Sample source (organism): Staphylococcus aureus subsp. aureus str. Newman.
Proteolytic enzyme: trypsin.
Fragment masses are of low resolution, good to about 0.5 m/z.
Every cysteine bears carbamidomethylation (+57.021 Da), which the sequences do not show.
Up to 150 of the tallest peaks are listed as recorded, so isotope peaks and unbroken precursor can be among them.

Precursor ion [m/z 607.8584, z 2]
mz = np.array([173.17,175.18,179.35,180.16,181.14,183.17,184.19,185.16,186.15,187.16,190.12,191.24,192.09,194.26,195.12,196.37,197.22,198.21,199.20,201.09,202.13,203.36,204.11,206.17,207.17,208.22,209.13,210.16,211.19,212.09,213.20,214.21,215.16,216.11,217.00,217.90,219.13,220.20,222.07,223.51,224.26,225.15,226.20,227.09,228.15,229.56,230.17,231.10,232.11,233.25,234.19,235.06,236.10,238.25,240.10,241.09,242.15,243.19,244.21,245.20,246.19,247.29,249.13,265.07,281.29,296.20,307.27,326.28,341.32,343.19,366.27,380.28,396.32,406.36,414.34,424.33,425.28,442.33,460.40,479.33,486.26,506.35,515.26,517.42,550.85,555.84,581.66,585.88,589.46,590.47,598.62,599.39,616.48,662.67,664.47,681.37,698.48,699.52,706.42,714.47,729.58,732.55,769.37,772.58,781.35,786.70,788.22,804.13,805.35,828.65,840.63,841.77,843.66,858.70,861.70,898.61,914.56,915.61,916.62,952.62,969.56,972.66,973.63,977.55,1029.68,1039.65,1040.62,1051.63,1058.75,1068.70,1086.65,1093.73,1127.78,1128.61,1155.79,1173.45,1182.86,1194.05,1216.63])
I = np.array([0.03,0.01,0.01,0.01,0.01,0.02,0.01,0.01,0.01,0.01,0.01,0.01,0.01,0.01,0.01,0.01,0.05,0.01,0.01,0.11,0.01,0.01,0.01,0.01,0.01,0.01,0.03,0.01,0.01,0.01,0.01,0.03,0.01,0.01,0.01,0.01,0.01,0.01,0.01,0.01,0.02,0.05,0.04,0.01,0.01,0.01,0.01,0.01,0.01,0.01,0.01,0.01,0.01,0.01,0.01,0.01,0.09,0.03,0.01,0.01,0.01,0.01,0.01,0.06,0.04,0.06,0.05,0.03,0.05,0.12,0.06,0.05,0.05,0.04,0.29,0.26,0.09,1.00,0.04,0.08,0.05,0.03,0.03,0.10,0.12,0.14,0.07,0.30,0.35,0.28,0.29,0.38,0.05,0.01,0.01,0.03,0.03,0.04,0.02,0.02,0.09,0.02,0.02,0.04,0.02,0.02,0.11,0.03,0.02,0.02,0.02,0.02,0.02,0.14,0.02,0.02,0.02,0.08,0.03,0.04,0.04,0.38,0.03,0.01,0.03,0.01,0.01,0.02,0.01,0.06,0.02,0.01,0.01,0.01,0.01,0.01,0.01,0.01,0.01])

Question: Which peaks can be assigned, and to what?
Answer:
* 517.42 = y5
* 616.48 = y6
* 729.58 = y7
* 858.70 = y8
* 972.66 = y9
* 550.85 = y10^2+
* 243.19 = b2
* 486.26 = b4
* 698.48 = b6
* 969.56 = b9
* 1068.70 = b10
* 840.63 = y8-18
* 225.15 = b2-18
* 681.37 = b6-17
* 952.62 = b9-17
* 973.63 = y9 M+1

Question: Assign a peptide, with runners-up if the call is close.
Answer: NKNELVSLAVK (confidence 0.99)

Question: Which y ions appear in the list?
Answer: y5, y6, y7, y8, y9 and y10.